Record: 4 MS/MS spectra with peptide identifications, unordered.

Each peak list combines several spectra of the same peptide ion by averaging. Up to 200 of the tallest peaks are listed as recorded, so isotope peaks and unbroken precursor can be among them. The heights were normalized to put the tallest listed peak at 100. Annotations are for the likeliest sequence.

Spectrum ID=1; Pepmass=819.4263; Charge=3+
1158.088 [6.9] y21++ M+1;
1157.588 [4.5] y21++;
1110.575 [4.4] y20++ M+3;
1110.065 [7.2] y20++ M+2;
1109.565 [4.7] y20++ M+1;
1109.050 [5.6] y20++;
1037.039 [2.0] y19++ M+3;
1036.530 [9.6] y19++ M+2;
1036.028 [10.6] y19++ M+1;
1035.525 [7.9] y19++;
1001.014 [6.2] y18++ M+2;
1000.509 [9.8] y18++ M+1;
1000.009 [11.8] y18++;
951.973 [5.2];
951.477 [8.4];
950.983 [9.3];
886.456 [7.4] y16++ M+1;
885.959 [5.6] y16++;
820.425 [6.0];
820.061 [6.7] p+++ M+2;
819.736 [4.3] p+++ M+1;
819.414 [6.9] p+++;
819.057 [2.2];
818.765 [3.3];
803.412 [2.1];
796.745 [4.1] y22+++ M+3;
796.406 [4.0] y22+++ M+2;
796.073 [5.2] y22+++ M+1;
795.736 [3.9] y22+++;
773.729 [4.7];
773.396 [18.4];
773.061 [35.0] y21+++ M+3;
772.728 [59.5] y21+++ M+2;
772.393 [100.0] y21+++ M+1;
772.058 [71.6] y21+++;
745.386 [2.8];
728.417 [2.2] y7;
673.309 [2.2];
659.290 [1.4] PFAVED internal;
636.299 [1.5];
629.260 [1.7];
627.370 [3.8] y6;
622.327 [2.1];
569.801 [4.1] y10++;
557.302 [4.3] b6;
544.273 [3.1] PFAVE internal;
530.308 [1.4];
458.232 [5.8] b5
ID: AAPFAVEDYLVAAC[Carbamidomethyl]HLTPAQALK [high]
Stretches of unproven order: D8-A13, C14-L16, P18-K23

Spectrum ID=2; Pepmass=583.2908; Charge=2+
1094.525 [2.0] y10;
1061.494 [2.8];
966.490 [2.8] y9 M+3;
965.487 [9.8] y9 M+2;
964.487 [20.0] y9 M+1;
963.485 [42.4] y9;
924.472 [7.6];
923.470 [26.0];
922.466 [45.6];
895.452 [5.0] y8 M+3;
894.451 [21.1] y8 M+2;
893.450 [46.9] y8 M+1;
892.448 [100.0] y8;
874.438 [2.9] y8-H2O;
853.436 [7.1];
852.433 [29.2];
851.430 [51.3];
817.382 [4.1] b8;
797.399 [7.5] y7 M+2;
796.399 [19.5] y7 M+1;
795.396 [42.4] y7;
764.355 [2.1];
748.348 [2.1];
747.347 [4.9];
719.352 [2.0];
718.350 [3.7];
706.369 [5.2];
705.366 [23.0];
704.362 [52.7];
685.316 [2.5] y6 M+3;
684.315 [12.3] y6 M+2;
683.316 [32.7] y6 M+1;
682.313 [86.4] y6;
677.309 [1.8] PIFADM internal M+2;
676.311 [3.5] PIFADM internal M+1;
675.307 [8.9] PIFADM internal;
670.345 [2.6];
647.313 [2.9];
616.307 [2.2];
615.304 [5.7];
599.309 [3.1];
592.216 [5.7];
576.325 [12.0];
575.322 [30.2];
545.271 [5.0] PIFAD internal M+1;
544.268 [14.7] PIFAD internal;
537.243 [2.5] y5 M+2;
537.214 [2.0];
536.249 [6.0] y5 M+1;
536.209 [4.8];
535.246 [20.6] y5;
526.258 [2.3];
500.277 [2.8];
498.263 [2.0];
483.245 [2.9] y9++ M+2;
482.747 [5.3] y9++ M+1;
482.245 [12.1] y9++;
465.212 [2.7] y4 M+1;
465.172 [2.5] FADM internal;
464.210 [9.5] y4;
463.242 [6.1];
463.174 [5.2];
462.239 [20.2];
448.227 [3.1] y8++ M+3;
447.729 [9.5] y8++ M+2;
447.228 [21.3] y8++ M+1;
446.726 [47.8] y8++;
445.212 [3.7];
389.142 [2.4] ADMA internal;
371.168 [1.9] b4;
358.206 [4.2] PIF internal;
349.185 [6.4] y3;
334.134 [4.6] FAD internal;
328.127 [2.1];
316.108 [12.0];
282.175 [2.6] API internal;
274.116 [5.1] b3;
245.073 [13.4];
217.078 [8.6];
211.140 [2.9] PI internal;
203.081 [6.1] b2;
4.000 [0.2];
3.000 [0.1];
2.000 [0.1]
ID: AMAPIFADMAK [very high]
Stretches of unproven order: M9-K11

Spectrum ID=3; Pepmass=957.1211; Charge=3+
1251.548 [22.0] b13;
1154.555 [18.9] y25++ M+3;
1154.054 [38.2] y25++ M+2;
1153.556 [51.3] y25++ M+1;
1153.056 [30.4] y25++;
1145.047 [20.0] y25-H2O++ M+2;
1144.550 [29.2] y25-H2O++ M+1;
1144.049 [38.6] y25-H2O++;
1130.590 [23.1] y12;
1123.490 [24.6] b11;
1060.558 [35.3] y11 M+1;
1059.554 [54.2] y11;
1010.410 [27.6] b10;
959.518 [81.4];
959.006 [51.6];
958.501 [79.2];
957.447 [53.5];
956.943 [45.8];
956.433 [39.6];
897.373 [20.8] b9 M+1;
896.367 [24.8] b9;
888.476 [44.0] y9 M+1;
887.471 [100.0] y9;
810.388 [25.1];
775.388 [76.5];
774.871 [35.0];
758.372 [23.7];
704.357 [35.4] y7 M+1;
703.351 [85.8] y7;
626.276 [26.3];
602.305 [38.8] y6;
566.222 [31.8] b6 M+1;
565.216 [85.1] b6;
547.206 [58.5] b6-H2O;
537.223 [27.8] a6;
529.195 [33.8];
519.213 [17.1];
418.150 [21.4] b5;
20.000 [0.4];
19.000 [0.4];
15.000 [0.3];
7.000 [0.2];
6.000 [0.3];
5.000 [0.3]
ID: ADGSSFPSFNLGAATN[Deamidated]GGSATALATSAEAPK [high]
Stretches of unproven order: A1-S5, P7-F9, G12-A13, A14-S19, T21-A22, L23-A24, S26-K31

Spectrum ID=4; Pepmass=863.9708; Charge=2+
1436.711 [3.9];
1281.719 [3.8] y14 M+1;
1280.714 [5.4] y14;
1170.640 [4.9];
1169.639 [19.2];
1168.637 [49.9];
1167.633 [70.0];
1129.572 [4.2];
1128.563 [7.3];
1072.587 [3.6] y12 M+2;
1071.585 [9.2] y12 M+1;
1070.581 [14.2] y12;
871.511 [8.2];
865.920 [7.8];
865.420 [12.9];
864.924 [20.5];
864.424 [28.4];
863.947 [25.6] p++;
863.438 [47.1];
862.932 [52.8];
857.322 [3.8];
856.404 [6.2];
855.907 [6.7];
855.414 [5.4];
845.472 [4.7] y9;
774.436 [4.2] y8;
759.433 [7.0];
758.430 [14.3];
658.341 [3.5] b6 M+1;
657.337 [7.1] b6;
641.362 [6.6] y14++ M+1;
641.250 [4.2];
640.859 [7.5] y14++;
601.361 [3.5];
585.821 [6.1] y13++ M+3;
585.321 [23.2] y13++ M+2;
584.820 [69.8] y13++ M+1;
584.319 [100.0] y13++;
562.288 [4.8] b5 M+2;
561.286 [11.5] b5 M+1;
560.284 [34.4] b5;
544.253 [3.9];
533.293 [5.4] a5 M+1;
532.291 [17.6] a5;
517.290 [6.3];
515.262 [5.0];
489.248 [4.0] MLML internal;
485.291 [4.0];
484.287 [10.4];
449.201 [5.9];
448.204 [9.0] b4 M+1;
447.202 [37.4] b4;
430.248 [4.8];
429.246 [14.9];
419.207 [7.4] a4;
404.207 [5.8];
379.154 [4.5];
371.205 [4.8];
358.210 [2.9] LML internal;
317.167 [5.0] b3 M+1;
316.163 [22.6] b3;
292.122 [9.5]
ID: AMLMLPPGAATIAAVGSR [high]
Stretches of unproven order: A1-L3, P7-A9, T11-R18

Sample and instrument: Species of origin: Zea mays. Which fragmentation method? CID.